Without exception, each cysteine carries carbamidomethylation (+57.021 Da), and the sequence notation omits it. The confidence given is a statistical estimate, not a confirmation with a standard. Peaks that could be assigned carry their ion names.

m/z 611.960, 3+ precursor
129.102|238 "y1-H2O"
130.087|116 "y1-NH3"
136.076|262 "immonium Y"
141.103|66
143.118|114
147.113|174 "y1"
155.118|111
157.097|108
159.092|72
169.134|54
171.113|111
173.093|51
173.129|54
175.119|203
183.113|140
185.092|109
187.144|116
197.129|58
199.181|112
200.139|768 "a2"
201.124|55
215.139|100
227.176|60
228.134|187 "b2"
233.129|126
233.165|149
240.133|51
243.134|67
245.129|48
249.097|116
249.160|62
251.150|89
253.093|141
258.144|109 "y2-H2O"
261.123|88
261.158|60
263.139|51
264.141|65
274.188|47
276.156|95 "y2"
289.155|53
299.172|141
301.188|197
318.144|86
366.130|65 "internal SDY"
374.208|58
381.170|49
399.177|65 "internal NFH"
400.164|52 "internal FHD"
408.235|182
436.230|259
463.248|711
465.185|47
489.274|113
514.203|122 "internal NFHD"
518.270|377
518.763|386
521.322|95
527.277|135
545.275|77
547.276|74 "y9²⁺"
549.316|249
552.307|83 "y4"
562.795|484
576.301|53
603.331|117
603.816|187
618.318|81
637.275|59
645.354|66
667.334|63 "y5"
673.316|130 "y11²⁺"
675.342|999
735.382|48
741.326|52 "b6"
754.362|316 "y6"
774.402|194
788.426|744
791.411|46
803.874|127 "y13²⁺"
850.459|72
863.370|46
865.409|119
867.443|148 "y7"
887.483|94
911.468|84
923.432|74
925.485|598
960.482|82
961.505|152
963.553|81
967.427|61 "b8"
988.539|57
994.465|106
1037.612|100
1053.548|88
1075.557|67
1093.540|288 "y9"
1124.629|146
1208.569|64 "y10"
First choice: NINFHDPEISDYIEK [secure]
Modified residues: none | Chemical formula: C82H120N20O28 | Calculated monoisotopic mass: 1832.8581 Da | Observed mass: 1832.858 Da

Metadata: Sample: Psylliodes chrysocephalus. Sample details: material: whole body, adult females (pool of 4). The enzyme used for digestion was trypsin. Acquired on Q Exactive with HCD.